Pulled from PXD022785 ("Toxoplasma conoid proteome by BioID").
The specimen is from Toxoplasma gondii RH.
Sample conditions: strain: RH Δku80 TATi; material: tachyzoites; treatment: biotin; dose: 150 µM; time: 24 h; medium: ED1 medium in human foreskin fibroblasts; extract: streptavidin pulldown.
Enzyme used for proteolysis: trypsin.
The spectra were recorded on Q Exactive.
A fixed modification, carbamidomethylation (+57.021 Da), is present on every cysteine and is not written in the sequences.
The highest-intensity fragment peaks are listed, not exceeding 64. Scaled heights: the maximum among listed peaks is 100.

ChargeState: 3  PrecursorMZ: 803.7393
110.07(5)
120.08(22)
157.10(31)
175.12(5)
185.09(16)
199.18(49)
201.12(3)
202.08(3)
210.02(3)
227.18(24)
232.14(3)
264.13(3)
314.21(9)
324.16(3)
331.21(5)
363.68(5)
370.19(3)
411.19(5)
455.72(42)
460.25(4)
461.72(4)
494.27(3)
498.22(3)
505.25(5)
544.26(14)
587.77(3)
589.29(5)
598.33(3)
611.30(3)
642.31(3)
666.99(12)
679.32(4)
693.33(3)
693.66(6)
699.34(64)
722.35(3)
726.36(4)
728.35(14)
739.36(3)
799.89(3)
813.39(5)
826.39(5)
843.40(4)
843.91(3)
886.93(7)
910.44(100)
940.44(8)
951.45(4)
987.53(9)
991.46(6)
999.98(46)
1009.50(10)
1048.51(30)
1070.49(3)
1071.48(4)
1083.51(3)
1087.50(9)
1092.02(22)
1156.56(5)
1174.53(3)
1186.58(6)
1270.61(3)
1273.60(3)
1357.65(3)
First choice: LISPPESSLQSNFVPSHEEVGR 99%
PTMs: none
Calculated mass: 2408.1972 Da
Share of listed intensity explained: 83%
Bond coverage: 18 of 21
Protein match: Uncharacterized protein (BN1205_062000, A0A125YYX2)
Fragment ions: 110.07 = imm(H) | 120.08 = imm(F) | 157.10 = int. VG | 175.12 = y1 | 185.09 = int. SP | 199.18 = a2 | 201.12 = int. IS | 202.08 = int. SN | 227.18 = b2 | 232.14 = y2 | 314.21 = b3 | 324.16 = int. PPE | 331.21 = y3 | 363.68 = y6^2 | 411.19 = int. SPPE | 455.72 = y8^2 | 460.25 = y4 | 498.22 = int. PPESS | 505.25 = y9^2 | 589.29 = y5 | 611.30 = int. PPESSL | 642.31 = int. PESSLQ | 679.32 = y12^2 | 699.34 = y19^3 | 726.36 = y6 | 728.35 = y20^3 | 799.89 = y14^2 | 813.39 = y7 | 886.93 = y16^2 | 910.44 = y8 | 951.45 = y17^2 | 991.46 = y18-NH3^2 | 999.98 = y18^2 | 1009.50 = y9 | 1048.51 = y19^2 | 1083.51 = y20-NH3^2 | 1092.02 = y20^2 | 1156.56 = y10 | 1270.61 = y11 | 1357.65 = y12